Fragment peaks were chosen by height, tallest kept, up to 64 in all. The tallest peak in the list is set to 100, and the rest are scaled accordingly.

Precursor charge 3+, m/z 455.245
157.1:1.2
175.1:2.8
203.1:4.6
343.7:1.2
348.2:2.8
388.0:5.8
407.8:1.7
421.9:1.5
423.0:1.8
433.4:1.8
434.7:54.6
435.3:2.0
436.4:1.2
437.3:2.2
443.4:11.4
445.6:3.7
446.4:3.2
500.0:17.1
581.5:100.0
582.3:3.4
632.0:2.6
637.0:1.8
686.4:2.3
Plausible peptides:
  TTYIAKPGEVER [99%]
Modifications: none; Elemental formula: C60H98N16O20; Calculated monoisotopic mass: 1362.7143 Da; Intensity explained: 85%; Backbone bonds with an ion: 5 of 11; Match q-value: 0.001
Identified fragments: 581.5 (y_10^2); 434.7 (y_8-NH3^2 or y_8-H2O^2); 500.0 (y_9^2); 443.4 (y_8^2); 203.1 (b_2); 348.2 (b_3-H2O); 632.0 (y_11^2); 686.4 (y_6)

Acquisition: The peptides come from proteins digested with trypsin. Mass spectrometer: LTQ Orbitrap Velos. Fragmentation method: CID. Fragment masses are of low resolution, good to about 0.5 m/z.